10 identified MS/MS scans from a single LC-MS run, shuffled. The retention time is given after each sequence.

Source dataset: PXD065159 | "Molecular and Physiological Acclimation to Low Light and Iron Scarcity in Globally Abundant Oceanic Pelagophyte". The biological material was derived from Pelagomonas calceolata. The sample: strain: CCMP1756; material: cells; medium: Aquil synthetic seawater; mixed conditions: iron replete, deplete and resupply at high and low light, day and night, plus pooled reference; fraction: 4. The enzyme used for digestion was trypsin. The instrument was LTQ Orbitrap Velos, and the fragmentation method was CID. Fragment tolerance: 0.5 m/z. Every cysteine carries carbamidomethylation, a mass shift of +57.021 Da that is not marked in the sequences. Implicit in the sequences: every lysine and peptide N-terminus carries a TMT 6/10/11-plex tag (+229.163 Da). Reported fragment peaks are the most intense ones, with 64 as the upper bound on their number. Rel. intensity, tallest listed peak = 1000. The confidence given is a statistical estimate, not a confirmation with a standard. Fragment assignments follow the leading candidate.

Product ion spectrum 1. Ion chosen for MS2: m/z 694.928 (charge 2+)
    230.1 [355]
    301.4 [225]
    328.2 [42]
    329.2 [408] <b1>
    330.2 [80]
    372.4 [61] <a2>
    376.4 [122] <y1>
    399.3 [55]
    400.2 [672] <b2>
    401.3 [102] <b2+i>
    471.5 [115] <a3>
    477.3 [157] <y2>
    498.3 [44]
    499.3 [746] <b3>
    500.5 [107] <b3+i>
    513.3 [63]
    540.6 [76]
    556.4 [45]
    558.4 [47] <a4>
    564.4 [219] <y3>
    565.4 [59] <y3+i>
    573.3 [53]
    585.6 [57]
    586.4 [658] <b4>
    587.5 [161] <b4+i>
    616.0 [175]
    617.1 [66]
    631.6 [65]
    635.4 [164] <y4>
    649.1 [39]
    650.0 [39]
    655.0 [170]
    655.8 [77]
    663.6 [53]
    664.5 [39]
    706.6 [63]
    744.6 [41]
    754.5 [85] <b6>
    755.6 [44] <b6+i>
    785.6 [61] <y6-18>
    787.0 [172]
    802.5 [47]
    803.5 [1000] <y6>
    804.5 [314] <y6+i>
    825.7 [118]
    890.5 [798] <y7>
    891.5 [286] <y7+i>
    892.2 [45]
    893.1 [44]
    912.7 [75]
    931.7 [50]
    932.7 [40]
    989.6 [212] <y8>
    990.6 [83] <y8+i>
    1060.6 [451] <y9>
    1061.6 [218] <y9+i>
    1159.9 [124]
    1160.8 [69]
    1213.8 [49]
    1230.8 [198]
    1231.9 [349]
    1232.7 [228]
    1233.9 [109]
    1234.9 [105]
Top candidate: VAVSPAASTK
Confidence: very high, 99%
RT: 39.8 min

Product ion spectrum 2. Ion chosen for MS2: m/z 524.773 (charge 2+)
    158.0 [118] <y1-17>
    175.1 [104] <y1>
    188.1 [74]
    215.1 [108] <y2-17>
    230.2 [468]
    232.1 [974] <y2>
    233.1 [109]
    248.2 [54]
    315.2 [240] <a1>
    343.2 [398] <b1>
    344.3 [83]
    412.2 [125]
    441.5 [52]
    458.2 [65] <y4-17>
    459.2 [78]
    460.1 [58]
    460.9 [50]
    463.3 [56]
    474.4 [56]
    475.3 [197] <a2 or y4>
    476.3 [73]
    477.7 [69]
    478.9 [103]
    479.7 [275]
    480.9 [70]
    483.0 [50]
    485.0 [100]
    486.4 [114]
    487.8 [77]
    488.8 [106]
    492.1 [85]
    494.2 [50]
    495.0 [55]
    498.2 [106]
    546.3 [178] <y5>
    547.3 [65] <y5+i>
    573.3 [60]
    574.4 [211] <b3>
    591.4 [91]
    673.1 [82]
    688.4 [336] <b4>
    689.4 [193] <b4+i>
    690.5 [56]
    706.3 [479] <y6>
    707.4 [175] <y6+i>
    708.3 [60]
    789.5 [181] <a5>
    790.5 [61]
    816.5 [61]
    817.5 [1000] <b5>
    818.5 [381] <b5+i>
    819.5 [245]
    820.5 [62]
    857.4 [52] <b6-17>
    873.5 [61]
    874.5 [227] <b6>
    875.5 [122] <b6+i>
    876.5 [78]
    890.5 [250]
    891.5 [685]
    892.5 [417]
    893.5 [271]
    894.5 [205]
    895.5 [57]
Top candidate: ICANEGR
Confidence: very high, 99%
RT: 31.1 min

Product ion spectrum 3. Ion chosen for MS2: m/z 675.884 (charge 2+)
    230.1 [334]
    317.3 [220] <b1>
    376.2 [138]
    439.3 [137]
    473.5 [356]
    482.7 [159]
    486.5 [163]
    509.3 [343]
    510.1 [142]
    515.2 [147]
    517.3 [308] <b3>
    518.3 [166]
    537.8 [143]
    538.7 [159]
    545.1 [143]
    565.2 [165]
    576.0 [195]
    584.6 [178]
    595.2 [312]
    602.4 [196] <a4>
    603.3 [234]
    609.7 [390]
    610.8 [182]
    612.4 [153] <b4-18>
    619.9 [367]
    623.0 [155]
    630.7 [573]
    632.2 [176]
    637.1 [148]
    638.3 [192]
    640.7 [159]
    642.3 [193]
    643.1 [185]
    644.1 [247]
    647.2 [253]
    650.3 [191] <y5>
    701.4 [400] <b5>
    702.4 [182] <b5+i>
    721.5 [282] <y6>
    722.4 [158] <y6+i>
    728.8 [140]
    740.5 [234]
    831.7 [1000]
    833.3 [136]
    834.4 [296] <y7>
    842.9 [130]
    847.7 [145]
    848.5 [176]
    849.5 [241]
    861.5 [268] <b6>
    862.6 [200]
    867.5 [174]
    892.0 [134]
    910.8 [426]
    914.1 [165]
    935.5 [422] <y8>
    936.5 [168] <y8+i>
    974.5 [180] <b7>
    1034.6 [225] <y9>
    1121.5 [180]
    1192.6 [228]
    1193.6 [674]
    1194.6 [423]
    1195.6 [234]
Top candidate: SVTIACITTR
Confidence: very high, 99%
RT: 49.8 min

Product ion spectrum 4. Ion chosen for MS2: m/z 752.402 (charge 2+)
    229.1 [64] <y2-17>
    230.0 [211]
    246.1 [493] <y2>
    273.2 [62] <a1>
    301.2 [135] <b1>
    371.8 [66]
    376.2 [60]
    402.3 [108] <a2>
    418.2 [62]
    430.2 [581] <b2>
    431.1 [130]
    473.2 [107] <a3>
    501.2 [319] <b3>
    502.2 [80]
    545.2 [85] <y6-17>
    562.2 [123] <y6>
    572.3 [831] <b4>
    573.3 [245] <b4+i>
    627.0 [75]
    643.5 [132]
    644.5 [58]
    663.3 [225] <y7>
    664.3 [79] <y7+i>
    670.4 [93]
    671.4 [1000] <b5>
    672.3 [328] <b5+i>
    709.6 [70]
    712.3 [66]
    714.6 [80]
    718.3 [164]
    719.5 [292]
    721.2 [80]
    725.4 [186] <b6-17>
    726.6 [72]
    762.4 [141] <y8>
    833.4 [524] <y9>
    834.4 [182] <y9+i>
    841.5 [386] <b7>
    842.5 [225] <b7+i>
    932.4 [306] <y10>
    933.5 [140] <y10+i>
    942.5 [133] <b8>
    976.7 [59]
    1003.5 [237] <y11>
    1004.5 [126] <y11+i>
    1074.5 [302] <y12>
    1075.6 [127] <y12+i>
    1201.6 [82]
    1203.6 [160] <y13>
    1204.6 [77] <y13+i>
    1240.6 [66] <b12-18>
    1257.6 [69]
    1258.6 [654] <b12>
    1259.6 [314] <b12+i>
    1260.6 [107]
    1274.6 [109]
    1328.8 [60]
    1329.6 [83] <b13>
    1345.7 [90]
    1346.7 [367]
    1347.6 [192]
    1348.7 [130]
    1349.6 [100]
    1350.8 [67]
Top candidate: AEAAVAVTGGSDAR
Confidence: very high, 99%
RT: 38.9 min

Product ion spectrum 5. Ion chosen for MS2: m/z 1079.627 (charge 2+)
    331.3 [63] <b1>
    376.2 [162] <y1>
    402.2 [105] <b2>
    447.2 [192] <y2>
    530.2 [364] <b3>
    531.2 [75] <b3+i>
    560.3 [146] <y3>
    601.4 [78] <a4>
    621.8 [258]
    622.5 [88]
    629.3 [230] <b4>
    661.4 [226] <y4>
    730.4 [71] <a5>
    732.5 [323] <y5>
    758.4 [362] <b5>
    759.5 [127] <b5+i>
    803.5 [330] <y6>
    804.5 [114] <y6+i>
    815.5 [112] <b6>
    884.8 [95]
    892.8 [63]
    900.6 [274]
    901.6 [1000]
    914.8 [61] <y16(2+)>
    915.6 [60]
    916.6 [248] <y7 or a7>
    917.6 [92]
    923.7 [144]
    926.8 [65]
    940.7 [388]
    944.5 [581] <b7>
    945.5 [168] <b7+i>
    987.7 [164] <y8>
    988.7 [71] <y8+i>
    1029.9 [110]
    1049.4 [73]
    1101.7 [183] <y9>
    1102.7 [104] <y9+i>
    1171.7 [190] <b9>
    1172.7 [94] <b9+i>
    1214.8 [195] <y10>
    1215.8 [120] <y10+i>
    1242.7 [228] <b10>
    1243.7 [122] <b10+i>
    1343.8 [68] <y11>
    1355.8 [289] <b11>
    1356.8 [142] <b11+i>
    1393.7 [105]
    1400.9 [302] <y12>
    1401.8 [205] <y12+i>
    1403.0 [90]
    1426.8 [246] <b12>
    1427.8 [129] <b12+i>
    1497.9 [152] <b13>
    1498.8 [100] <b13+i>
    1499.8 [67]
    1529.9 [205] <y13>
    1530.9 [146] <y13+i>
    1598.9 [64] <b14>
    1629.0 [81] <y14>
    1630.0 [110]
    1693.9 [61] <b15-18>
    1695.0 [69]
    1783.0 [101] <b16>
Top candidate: TAQVEGELNALAATLAK
Confidence: very high, 99%
RT: 73.0 min

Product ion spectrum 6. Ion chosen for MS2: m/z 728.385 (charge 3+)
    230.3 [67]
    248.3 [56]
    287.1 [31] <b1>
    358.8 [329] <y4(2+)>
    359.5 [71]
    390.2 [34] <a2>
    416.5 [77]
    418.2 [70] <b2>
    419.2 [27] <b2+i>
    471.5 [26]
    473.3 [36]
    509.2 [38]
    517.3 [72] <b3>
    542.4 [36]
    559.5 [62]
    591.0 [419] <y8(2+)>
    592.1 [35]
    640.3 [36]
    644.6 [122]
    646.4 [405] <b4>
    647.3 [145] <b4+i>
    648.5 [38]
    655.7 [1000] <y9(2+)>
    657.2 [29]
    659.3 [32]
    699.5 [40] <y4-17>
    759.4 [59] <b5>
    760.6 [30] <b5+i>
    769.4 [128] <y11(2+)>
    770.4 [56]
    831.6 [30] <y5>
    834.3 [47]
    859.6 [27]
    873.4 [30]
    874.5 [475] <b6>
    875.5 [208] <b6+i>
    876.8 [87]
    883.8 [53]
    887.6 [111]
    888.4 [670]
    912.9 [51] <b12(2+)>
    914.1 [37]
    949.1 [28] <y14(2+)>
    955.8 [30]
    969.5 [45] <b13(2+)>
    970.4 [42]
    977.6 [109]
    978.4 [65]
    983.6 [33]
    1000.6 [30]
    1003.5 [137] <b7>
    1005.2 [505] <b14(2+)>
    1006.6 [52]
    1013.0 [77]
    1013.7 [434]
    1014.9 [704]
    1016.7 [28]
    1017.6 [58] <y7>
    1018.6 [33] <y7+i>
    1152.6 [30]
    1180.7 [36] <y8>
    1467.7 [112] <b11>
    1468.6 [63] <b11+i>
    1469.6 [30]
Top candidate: GMVEIDEYGEDKLAR
Confidence: very high, 99%
RT: 54.1 min

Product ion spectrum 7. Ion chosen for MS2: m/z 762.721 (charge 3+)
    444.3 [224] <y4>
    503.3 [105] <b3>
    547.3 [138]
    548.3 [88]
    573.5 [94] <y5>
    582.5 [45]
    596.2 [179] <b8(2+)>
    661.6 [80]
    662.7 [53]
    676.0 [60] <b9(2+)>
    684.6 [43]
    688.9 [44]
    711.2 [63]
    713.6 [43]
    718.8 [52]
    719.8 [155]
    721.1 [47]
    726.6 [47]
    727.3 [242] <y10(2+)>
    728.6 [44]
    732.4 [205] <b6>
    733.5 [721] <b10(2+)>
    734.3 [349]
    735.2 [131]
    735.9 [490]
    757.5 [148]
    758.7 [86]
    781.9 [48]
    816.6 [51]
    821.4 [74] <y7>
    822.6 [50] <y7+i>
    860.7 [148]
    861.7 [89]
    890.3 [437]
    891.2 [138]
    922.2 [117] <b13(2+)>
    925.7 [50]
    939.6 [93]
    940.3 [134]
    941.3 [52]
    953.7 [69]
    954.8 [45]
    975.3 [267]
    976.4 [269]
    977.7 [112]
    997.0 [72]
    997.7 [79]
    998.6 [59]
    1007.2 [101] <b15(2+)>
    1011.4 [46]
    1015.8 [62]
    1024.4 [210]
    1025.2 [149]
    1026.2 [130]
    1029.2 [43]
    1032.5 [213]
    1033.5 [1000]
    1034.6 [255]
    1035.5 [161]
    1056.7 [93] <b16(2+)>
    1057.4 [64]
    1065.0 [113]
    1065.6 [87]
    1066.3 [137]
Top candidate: SGESAATKCDM[Oxidation]TEVAVR
Confidence: very high, 99%
RT: 36.3 min

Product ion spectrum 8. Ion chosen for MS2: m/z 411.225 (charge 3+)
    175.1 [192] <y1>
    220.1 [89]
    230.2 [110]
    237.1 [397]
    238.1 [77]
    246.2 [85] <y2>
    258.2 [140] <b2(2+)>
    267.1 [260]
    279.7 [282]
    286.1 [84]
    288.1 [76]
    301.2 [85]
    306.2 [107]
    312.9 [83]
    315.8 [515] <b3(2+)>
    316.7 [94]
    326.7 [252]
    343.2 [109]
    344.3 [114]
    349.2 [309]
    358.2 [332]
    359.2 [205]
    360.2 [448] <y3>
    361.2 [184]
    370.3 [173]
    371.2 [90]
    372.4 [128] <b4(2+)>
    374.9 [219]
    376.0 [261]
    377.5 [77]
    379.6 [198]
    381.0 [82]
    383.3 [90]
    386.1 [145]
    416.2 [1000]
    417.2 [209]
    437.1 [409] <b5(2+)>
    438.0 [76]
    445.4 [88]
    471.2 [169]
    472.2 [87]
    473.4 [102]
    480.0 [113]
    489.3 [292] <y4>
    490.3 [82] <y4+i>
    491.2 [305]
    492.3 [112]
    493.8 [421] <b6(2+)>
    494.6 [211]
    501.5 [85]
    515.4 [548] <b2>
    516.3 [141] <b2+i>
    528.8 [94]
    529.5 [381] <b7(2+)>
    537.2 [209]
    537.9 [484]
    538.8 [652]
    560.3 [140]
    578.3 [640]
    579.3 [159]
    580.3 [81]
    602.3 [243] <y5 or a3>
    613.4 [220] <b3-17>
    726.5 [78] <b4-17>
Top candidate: ERDLENAR
Confidence: very high, 99%
RT: 28.1 min

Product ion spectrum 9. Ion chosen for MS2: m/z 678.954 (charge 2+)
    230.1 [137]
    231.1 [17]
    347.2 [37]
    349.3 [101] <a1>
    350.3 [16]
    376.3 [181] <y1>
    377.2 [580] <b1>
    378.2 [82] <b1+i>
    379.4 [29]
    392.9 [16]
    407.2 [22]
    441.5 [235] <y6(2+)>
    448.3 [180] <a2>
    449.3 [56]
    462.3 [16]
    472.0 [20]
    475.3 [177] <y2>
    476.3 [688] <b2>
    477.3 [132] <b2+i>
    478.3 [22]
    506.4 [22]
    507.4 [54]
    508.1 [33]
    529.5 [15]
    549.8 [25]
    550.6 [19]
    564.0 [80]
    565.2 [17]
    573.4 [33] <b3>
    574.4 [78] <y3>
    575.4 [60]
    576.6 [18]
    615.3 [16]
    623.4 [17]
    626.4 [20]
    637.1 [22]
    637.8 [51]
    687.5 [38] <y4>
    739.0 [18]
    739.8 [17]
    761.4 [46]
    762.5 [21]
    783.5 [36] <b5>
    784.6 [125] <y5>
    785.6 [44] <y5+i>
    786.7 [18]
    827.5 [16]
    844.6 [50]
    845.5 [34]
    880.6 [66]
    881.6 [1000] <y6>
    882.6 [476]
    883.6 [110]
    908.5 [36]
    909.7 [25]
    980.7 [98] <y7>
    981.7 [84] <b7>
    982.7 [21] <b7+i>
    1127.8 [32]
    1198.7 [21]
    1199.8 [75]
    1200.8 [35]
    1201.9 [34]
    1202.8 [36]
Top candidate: FVPPLVVK
Confidence: very high, 99%
RT: 62.3 min

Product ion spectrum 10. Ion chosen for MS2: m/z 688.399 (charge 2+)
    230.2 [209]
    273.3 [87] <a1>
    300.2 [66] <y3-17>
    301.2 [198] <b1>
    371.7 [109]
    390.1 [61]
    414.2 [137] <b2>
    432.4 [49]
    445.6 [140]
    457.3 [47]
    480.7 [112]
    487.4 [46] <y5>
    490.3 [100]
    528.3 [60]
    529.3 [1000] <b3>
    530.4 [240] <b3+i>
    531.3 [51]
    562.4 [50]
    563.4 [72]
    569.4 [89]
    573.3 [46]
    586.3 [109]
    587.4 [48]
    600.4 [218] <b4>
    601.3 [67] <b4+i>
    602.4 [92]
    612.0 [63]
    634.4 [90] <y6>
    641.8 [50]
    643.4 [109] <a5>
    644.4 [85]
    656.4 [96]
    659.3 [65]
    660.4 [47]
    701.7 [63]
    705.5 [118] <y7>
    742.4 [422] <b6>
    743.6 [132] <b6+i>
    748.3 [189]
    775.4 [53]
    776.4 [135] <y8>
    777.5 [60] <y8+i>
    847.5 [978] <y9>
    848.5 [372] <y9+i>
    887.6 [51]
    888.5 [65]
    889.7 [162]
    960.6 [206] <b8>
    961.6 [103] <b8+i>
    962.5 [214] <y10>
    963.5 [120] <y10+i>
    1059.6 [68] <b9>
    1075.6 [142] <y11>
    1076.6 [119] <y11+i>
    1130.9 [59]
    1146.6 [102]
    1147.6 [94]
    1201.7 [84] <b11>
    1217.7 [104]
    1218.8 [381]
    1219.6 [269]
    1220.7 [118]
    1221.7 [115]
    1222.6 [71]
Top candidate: ALDAAAFAVAAR
Confidence: very high, 99%
RT: 57.8 min